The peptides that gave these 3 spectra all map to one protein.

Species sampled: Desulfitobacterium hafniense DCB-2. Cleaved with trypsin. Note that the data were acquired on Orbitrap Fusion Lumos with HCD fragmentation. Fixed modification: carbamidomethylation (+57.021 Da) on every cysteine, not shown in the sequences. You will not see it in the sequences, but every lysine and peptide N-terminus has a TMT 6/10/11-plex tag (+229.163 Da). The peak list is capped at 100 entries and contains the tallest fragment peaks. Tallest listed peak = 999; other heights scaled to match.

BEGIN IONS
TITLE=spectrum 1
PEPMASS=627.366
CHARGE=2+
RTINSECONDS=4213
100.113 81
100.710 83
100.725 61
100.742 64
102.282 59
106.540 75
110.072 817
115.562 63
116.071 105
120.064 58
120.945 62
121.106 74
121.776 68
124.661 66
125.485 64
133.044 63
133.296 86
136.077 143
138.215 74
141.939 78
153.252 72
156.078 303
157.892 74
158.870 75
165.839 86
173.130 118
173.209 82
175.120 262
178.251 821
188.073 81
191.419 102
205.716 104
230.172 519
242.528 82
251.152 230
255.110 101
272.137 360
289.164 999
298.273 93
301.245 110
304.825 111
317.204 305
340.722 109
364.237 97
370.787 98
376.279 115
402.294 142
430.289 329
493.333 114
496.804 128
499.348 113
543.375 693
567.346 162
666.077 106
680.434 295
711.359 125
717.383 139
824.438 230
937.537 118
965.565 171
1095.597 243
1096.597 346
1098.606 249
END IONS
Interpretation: SILHIGDNR [near certain]
Ion assignments: imm(H) 110.072, y1 175.120, whole tag 230.172, LH internal 251.152, y2-NH3 272.137, y2 289.164, b1 317.204, b4++ 340.722, ILH internal 364.237, a2 402.294, b2 430.289, b3 543.375, b4 680.434, y6 711.359, y7 824.438, y8 937.537, b7 965.565

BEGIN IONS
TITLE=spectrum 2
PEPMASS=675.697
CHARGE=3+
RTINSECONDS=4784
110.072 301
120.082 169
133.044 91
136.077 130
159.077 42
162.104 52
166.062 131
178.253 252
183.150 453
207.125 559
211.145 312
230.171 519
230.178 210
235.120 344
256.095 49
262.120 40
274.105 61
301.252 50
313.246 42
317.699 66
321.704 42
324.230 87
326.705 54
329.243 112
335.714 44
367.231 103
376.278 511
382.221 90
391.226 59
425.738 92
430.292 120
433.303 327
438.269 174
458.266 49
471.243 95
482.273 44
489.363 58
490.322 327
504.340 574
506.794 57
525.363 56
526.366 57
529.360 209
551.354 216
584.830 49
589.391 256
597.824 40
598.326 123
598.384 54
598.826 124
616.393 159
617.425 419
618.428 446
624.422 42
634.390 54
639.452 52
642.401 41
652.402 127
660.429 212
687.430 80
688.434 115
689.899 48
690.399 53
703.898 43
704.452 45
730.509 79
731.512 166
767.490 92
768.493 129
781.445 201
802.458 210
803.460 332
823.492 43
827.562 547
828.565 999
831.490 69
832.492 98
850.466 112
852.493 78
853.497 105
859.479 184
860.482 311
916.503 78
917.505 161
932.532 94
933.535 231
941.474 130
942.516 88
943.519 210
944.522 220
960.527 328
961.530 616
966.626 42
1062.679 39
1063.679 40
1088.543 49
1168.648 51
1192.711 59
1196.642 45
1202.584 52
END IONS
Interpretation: HALTECFNYAVNK [near certain]
Ion assignments: imm(H) 110.072, imm(F) 120.082, imm(C(cam)) 133.044, imm(Y) 136.077, whole tag 230.171, b4-H2O++ 317.699, b4++ 326.705, b1 367.231, y1 376.278, b5-H2O++ 382.221, b5++ 391.226, b2 438.269, b6++ 471.243, y2 490.322, b3 551.354, y3 589.391, b4-H2O 634.390, b4 652.402, y4 660.429, b5 781.445, y5 823.492, b6 941.474, b7 1088.543, b8 1202.584

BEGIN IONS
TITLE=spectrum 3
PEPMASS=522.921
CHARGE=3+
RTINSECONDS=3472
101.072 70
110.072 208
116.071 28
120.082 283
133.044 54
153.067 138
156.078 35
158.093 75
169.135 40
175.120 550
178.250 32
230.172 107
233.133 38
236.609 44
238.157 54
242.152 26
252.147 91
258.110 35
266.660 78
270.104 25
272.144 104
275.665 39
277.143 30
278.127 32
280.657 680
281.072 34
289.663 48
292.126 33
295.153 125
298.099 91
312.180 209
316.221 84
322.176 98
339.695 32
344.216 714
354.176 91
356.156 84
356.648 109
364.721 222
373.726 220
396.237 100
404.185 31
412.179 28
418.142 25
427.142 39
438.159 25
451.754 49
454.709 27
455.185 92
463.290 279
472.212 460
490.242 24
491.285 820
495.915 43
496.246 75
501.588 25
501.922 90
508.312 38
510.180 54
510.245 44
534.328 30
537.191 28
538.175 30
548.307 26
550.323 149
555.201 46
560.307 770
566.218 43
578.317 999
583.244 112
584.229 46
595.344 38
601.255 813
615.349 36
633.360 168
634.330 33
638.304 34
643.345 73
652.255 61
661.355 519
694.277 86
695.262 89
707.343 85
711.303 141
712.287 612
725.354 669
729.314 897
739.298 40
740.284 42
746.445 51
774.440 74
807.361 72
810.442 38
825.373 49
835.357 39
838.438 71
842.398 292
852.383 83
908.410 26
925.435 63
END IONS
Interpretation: NFSM(+15.99)IQECHR [near certain]
Ion assignments: imm(Q) 101.072, imm(H) 110.072, imm(F) 120.082, imm(C(cam)) 133.044, y1-NH3 158.093, y1 175.120, whole tag 230.172, y3++ 236.609, IQ internal 242.152, QE internal 258.110, CH-CO internal 270.104, y4-H2O++ 292.126, y2-NH3 295.153, CH internal 298.099, y2 312.180, a1 316.221, b1 344.216, y5-H2O++ 356.156, y5-NH3++ 356.648, QEC internal 418.142, ECH internal 427.142, y3-NH3 455.185, a2 463.290, y3 472.212, b2 491.285, precursor-CH4SO+++ 501.588, a3 550.323, QECH internal 555.201, b3-H2O 560.307, b3 578.317, y4-H2O 583.244, y4-NH3 584.229, y4 601.255, b4-CH4SO 661.355, b4-H2O 707.343, y5-H2O 711.303, y5-NH3 712.287, b4 725.354, y5 729.314, b5-CH4SO 774.440, a5 810.442, y6-NH3 825.373, b5 838.438, y6 842.398, y7-CH4SO 925.435

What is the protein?
HAD superfamily hydrolase-like protein (Dhaf_4177, B8FTU3).

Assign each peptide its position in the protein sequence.
HALTECFNYAVNK (235-247), SILHIGDNR (306-314), NFSMIQECHR (648-657).

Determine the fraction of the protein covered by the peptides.
The coverage comes to 32 of 719 residues, or 4%.